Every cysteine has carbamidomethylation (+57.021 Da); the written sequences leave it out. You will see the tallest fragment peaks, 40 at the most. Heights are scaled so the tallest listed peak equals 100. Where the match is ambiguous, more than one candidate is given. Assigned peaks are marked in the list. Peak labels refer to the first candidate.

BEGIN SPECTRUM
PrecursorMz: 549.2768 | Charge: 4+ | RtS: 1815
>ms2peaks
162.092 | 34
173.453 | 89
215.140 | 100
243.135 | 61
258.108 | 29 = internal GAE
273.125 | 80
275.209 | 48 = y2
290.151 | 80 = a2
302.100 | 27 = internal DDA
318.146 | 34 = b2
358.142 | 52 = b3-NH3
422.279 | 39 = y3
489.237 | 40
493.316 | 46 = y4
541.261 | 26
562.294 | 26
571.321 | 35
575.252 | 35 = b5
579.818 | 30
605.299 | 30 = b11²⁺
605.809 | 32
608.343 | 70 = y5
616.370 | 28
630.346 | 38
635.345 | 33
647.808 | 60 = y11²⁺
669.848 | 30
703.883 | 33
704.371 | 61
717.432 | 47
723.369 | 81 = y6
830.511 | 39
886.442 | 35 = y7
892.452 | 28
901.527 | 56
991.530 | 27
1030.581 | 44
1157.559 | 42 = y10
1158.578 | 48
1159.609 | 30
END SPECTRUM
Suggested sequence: [Delta:H(2)C(2)]-QYGAEVILHGDVYDDAFKK (confidence 85%)
Modified residues: an acetaldehyde adduct on the N-terminus; Theoretical neutral mass: 2193.0742 Da; Precursor mass error: +1.8 ppm; Share of listed intensity explained: 39%; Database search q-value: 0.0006; Observed mass: 2193.078 Da; Residues the ladder does not order: Q1-Y2, G3-E5, V6-L8, G10-D11

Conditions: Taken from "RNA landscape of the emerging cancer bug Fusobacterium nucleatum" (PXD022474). The sample is from Fusobacterium nucleatum subsp. nucleatum ATCC 23726. Proteins alkylated, acetone precipitated and trypsin digested; peptides desalted and analysed by nano LC-MS/MS on an Orbitrap Fusion with PicoView ion source. Sample details: strain: ATCC 23726. The enzyme used for digestion was trypsin. Peptides were fragmented with HCD and the spectra were recorded on Orbitrap Fusion.